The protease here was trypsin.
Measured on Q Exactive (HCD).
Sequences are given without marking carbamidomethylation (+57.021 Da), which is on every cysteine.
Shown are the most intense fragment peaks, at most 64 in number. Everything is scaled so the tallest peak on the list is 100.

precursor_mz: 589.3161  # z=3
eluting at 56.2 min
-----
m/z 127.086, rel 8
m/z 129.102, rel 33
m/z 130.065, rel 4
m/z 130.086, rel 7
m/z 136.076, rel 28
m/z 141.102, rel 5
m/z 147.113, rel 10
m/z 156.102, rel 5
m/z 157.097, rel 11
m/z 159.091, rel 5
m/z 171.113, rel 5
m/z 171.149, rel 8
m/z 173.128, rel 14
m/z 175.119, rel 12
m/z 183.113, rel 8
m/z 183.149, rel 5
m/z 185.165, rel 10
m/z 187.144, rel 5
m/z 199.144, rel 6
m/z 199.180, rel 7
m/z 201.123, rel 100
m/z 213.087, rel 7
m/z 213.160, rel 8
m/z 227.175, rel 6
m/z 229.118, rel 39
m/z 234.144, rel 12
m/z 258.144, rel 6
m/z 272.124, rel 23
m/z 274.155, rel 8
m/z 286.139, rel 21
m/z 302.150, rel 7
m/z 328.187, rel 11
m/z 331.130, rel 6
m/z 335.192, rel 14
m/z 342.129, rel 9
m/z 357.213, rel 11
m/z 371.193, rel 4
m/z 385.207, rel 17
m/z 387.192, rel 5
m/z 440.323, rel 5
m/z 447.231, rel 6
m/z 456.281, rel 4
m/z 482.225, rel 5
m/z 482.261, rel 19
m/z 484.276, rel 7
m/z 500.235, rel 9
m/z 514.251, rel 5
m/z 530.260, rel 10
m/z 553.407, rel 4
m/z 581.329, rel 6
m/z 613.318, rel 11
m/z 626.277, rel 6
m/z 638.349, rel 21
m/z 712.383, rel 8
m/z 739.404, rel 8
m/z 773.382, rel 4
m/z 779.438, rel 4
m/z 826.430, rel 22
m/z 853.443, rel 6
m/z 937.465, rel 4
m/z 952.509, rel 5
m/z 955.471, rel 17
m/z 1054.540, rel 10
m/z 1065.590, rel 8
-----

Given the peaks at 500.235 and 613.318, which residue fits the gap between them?
Gap 113.083: leucine or isoleucine (L/I), residue mass 113.084.

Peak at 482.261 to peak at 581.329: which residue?
A difference of 99.068 is observed; it matches valine (V), residue mass 99.068.

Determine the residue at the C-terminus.
Lysine, K.

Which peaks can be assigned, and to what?
a2: 201.123
b2: 229.118
y1-H2O: 129.102
int GVD: 272.124
y8: 826.430
y6: 638.349
b3: 286.139
y4: 482.261
y9: 955.471
b4: 385.207
y3: 335.192
y2: 234.144
a4: 357.213
int VDI: 328.187
int GV: 157.097
b6: 613.318
int IV-CO: 185.165
y10: 1054.540
y1: 147.113
b5: 500.235
y7: 739.404
int IV: 213.160
b7: 712.383
int VV-CO: 171.149
y1-NH3: 130.086
a3: 258.144
int VV: 199.144
y5: 581.329
b5-H2O: 482.225
int LG: 171.113
y9-H2O: 937.465

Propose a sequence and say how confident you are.
DLGVDIVVESTGVFTSK (0.99)

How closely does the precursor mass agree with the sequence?
By calculation the m/z is 589.3121, which means an error of +6.7 ppm.